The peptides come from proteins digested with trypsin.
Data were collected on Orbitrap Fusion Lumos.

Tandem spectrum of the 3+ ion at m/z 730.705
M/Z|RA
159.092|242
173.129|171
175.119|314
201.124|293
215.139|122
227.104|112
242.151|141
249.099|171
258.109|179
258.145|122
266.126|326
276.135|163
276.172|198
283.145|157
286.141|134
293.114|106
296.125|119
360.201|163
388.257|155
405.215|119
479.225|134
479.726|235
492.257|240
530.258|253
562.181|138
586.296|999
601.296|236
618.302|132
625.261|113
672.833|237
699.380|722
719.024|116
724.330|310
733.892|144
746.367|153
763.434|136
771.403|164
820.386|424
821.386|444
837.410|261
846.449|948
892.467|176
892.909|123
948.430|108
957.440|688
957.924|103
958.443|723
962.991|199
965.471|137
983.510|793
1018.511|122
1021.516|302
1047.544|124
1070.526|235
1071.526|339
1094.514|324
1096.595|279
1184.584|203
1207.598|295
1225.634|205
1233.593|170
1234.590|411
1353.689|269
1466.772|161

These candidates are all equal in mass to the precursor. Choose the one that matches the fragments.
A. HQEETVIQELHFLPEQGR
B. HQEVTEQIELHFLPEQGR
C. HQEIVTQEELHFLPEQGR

A - HQEETVIQELHFLPEQGR.

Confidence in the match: 99%
Peaks accounted for: TV-CO internal = 173.129; y(1) = 175.119; TV internal = 201.124; PE internal = 227.104; IQ internal = 242.151; b(2)-NH3 = 249.099; QE internal = 258.109; b(2) = 266.126; y(3) = 360.201; y(8)^2 = 492.257; y(5) = 586.296; b(5) = 625.261; b(11)^2 = 672.833; y(6) = 699.380; b(6) = 724.330; y(12)^2 = 733.892; b(12)^2 = 746.367; b(7)-NH3 = 820.386; b(7)-NH3 13C = 821.386; b(7) = 837.410; y(7) = 846.449; y(16)^2 = 962.991; b(8) = 965.471; y(8) = 983.510; y(17)-NH3^2 = 1018.511; b(9) = 1094.514; y(9) = 1096.595; b(10) = 1207.598; y(10) = 1225.634; y(11) = 1353.689; y(12) = 1466.772